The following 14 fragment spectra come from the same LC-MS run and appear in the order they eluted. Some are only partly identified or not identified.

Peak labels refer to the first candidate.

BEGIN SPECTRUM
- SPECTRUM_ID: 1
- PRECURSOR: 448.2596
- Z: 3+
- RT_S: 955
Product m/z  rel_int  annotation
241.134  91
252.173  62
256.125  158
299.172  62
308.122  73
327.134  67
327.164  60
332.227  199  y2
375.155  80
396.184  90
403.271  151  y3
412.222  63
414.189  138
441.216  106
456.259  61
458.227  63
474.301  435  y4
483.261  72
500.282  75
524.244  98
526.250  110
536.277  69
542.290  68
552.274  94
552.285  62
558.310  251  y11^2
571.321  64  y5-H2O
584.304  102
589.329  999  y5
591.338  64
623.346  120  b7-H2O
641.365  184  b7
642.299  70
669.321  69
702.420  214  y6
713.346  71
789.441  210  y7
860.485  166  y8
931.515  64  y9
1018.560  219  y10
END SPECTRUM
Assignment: VKPSAASIDAAK[Carbamidomethyl]K
Posterior probability: 70%
Could also be: VKPSAASIDAAKK[Carbamidomethyl], 5%

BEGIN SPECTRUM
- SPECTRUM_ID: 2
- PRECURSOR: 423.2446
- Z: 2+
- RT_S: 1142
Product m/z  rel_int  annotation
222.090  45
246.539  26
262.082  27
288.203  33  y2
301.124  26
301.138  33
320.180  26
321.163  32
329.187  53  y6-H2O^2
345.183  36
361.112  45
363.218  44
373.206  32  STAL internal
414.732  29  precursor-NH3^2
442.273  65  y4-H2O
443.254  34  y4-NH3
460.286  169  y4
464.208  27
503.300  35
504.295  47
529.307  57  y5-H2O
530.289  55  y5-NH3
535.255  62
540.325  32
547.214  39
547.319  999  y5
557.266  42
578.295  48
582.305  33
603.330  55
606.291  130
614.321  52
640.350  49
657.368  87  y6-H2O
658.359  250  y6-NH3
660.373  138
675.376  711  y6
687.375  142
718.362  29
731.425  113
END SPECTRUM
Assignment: [Carbamidomethyl]-IQSTALR
Posterior probability: 90%
From protein: Acetyl-CoA carboxylase 1 (ACACA, Q13085) | Position in protein: 839-845 | Taxon: Homo sapiens

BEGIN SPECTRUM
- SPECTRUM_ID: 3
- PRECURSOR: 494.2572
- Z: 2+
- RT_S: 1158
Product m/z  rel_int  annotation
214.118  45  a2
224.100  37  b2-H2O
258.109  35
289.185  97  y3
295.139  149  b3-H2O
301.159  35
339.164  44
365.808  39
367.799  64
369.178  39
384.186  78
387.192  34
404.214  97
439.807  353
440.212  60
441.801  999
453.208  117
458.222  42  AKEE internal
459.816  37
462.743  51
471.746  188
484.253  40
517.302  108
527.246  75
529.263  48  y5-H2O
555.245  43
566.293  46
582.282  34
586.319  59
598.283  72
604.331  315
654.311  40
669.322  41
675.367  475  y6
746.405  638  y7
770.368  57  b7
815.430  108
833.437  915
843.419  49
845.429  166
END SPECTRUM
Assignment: [Carbamidomethyl]-SPAKEEAAK
Posterior probability: 30%
Could also be: QAAEALDAAK, 20%

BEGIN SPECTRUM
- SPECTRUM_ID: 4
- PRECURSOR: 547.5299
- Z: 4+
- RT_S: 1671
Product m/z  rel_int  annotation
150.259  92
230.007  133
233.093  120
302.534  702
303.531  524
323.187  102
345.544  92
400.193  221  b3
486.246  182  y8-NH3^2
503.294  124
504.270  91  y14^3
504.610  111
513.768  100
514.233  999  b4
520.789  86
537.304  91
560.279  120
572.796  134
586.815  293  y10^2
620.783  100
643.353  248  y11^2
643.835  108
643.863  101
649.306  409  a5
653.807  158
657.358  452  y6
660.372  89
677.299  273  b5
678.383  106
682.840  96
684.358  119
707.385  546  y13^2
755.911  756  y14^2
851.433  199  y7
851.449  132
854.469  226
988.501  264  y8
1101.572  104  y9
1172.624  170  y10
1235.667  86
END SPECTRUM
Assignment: RDQNYPGAIAIHH[Carbamidomethyl]PNVAEK
Posterior probability: 70%

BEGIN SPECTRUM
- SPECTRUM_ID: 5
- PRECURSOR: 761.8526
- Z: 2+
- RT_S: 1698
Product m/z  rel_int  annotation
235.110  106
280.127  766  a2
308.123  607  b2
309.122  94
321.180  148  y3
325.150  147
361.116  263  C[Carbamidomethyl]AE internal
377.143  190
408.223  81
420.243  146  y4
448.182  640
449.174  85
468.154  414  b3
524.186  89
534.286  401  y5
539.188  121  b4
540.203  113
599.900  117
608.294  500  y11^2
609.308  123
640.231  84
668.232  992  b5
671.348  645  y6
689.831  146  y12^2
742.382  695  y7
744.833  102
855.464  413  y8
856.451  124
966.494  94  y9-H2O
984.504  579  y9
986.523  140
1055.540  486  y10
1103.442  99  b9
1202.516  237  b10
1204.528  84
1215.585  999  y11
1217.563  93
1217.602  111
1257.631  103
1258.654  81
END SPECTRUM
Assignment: [Carbamidomethyl]-SYC[Carbamidomethyl]AEIAHNVSSK
Posterior probability: 85%
From protein: Large ribosomal subunit protein eL32 (RPL32, P62910) | Position in protein: 94-106 | Taxon: Homo sapiens

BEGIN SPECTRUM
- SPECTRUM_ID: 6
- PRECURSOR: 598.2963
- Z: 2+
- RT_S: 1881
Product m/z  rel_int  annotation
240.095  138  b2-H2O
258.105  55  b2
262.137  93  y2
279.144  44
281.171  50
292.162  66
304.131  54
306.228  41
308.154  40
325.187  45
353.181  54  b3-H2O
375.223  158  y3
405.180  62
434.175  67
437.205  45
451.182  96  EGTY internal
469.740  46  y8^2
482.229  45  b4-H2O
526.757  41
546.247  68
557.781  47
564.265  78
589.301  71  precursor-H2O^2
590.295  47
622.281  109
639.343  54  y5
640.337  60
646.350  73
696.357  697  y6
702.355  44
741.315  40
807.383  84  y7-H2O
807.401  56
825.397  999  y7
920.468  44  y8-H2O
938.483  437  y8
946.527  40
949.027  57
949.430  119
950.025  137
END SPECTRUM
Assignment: [Carbamidomethyl]-EAIEGTYIDK
Posterior probability: 40%
Could also be: E[Carbamidomethyl]AIEGTYIDK, 20%

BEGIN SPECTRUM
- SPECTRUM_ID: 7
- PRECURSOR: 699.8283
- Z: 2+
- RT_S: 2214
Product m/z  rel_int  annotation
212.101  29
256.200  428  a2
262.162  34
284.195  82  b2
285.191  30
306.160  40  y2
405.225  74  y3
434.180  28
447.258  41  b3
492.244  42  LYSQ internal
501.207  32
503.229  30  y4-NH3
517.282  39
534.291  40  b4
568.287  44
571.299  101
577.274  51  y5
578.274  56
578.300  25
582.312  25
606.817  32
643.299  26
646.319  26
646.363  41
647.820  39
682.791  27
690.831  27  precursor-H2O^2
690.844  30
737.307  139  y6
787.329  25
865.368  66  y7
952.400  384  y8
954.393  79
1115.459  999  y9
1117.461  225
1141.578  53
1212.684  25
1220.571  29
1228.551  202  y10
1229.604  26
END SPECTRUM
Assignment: [Carbamidomethyl]-ILYSQC[Carbamidomethyl]GDVMR
Posterior probability: 70%

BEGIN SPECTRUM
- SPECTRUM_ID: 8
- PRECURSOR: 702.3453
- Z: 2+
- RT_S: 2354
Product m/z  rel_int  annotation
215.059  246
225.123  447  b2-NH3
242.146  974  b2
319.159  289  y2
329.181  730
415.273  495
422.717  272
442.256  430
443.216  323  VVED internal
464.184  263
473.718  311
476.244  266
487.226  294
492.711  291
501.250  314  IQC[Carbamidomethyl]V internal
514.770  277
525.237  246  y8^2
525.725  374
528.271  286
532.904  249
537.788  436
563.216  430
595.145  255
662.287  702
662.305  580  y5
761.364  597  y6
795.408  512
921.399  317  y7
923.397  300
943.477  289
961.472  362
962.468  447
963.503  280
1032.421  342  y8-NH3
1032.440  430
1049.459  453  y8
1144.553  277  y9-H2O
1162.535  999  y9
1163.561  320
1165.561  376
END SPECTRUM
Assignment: LQIQC[Carbamidomethyl]VVEDD[Carbamidomethyl]K
Posterior probability: 60%
Could also be: LQIQC[Carbamidomethyl]VVED[Carbamidomethyl]DK, 5%; LQIQC[Carbamidomethyl]VVE[Carbamidomethyl]DDK, 5%

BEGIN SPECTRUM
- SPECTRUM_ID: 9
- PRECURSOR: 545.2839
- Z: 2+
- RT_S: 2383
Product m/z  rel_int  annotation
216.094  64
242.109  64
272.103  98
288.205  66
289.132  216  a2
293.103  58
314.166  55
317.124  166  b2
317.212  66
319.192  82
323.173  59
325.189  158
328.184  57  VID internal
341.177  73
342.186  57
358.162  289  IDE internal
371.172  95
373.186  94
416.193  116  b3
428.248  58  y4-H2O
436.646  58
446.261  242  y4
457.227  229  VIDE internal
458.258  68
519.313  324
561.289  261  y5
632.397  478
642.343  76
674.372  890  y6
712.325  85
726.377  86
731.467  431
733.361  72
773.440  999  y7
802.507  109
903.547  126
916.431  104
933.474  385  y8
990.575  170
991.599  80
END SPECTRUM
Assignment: [Carbamidomethyl]-VC[Carbamidomethyl]VIDEIGK
Posterior probability: 85%
From protein: Cancer-related nucleoside-triphosphatase (NTPCR, Q9BSD7) | Position in protein: 109-117 | Taxon: Homo sapiens

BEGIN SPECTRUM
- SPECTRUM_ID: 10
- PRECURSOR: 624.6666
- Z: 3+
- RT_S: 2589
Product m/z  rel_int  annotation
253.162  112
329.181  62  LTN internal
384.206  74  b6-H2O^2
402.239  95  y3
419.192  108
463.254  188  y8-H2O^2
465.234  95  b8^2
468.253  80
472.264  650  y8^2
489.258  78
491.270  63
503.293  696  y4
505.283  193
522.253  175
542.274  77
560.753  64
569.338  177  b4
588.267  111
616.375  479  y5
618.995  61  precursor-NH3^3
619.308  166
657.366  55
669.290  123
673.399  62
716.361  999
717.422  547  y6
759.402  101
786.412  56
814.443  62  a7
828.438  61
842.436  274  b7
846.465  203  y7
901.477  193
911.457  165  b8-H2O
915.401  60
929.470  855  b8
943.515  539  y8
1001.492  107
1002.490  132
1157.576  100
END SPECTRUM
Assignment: [Carbamidomethyl]-LRLESEGSPETLTNLR
Posterior probability: 40%
Could also be: LRLE[Carbamidomethyl]SEGSPETLTNLR, 15%

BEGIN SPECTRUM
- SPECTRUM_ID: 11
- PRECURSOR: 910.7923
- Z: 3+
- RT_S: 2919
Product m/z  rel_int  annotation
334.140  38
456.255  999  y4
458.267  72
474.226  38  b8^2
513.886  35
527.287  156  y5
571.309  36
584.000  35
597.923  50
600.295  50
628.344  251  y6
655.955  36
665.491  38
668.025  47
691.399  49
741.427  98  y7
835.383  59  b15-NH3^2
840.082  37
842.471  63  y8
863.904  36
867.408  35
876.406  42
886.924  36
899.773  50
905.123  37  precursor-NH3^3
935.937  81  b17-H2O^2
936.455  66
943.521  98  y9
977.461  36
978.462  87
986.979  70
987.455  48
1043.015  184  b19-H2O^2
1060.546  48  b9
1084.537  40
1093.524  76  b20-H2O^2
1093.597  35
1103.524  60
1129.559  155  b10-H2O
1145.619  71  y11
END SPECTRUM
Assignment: [Carbamidomethyl]-PAHLLQDDISSSYTTTTTITAPPSR
Posterior probability: 25%
Could also be: PAH[Carbamidomethyl]LLQDDISSSYTTTTTITAPPSR, 10%

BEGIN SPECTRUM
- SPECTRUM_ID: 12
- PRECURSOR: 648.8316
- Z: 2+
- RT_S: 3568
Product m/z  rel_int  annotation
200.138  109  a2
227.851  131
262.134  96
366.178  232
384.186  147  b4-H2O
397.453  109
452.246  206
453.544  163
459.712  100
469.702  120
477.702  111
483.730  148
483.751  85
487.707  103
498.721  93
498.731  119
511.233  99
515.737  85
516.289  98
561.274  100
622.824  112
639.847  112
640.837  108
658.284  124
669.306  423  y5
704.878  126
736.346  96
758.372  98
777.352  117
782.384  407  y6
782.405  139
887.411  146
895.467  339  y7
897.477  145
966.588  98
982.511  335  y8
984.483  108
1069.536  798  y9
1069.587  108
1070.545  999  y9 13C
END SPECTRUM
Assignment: [Carbamidomethyl]-GLSSLLC[Carbamidomethyl]NFTK
Posterior probability: 65%

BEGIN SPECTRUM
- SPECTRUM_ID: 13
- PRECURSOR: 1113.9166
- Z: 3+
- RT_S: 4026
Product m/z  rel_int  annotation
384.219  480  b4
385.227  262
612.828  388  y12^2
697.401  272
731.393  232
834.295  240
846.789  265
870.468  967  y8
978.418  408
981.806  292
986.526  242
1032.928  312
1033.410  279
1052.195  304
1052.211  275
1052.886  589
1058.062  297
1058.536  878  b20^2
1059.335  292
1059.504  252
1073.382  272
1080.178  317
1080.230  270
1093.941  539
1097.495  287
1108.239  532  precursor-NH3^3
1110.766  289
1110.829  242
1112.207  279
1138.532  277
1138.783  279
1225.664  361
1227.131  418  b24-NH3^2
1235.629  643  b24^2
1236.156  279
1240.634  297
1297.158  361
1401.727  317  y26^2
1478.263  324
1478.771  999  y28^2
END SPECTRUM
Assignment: AIAQPGPILPSHLN[Deamidated]SFIDENPSGLPIGEALDR
Posterior probability: 25%
Could also be: AIAQPGPILPSHLNSFIDEN[Deamidated]PSGLPIGEALDR, 20%

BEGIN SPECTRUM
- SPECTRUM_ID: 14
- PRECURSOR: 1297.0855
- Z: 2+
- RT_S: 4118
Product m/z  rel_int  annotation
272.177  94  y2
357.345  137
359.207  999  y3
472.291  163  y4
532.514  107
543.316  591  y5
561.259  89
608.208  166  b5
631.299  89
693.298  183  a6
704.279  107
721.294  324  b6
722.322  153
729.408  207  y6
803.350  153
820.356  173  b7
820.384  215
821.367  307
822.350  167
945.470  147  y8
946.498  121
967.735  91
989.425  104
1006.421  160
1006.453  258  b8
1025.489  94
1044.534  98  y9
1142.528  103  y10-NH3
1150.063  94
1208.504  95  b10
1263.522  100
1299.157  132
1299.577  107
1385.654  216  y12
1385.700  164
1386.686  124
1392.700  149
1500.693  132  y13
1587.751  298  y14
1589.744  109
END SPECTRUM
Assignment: [Carbamidomethyl]-GAFC[Carbamidomethyl]DLVWSDPEDVDTWAISPR
Posterior probability: 65%

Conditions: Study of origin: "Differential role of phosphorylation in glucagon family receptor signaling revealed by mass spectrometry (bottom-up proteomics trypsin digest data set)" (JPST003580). The sample material stems from Homo sapiens. The sample was digested using trypsin.